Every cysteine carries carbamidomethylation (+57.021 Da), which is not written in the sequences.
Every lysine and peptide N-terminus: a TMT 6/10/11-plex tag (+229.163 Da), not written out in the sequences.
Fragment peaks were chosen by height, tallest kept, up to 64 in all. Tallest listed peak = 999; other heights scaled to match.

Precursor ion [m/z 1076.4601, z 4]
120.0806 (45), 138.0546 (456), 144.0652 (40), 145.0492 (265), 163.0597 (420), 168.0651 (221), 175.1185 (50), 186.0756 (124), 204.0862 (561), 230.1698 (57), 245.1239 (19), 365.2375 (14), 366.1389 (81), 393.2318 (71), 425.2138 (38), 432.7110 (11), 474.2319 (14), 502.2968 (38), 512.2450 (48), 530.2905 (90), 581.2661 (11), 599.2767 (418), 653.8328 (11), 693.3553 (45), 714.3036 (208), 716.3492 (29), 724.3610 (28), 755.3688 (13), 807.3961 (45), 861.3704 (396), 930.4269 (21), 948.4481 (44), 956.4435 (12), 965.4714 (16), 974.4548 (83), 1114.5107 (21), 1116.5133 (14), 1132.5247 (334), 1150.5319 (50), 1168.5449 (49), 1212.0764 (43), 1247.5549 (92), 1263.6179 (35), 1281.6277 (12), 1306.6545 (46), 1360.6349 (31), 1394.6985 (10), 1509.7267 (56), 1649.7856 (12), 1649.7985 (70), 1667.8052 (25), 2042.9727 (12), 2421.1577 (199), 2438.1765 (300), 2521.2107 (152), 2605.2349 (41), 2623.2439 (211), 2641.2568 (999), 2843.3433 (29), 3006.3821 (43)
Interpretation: YHYN[+1864.6342]GTLLDGTLFDSSYSR
Reliability: 90%
Other possibilities: nothing close
Modified residues: an N-glycan of composition HexNAc2Hex9 on N4; Formula: C177[13C]4H277N28[15N]O90; Calculated monoisotopic mass: 4301.8095 Da; Error: +0.4 ppm; Explained intensity: 74%; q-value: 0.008; Protein match: Peptidyl-prolyl cis-trans isomerase FKBP9 (FKBP9, O95302); Species: Homo sapiens
Peak labels:
* 120.0806 = imm F
* 138.0546 = HexNAc fragment
* 144.0652 = HexNAc fragment
* 168.0651 = HexNAc-2H2O
* 175.1185 = y1+
* 186.0756 = HexNAc-H2O
* 204.0862 = HexNAc
* 230.1698 = tag ion
* 245.1239 = y2-NH3+
* 365.2375 = a1+
* 366.1389 = HexHexNAc
* 393.2318 = b1+
* 425.2138 = y3+
* 432.7110 = b5++
* 474.2319 = b6-H2O++
* 502.2968 = a2+
* 512.2450 = y4+
* 530.2905 = b2+
* 581.2661 = y5-H2O+
* 599.2767 = y5+
* 653.8328 = b9++
* 693.3553 = b3+
* 714.3036 = y6+
* 724.3610 = b11-NH3++
* 807.3961 = b4+
* 861.3704 = y7+
* 956.4435 = y8-H2O+
* 965.4714 = b6+
* 974.4548 = y8+
* 1114.5107 = y10-H2O+
* 1132.5247 = y10+
* 1247.5549 = y11+
* 1306.6545 = b9+
* 1360.6349 = y12+
* 2438.1765 = Y0+
* 2641.2568 = Y1+
* 3006.3821 = Y3+

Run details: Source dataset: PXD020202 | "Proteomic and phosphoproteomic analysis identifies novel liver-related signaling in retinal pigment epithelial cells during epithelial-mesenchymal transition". Species: Homo sapiens. Urea lysis, reduction/alkylation, trypsin digestion, TMT 10-plex labelling, high-pH reversed-phase fractionation (24 global, 12 Fe3+-IMAC phospho fractions), nano C18 LC on Q Exactive, data-dependent HCD top 12. Sample conditions: strain: hiPSC-derived retinal pigment epithelium (from IMR-90 fibroblast iPSCs); material: cells. Cleavage enzyme: trypsin. Note that the instrument was Q Exactive. Where isotope peaks gave a fragment's charge, it was converted to its singly charged m/z.